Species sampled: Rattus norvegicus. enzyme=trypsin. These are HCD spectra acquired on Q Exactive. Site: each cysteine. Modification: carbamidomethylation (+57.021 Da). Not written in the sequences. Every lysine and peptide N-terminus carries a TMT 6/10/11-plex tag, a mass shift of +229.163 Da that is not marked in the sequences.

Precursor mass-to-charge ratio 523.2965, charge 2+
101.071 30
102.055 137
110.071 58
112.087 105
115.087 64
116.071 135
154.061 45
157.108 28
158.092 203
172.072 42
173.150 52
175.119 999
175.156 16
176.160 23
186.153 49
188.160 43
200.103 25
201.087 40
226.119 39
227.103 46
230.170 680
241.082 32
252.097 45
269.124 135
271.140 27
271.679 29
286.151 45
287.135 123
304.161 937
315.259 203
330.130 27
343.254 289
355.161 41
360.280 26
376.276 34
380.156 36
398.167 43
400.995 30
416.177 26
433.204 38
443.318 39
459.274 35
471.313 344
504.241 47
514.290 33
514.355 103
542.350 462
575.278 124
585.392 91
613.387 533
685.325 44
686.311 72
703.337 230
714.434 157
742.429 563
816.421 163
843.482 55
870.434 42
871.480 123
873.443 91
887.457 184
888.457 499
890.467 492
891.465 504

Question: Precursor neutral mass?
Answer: The calculation (m/z − 1.00728) × 2 returns 1044.578 Da.

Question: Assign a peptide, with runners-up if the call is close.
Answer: LQAAEER, 99%

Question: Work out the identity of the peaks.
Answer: Q immonium = 101.071; E immonium = 102.055; R-17 immonium = 112.087; y1-18 = 157.108; y1-17 = 158.092; y1 = 175.119; internal-QA = 200.103; internal-AE = 201.087; intact tag = 230.170; internal-QAA = 271.140; y2-18 = 286.151; y2-17 = 287.135; y2 = 304.161; a1 = 315.259; internal-AEE = 330.130; b1 = 343.254; y3-17 = 416.177; y3 = 433.204; a2 = 443.318; b2 = 471.313; y4 = 504.241; p-18^2+ = 514.290; a3 = 514.355; b3 = 542.350; y5 = 575.278; a4 = 585.392; b4 = 613.387; y6-18 = 685.325; y6-17 = 686.311; y6 = 703.337; a5 = 714.434; b5 = 742.429; a6 = 843.482; b6 = 871.480

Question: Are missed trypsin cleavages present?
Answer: It has none.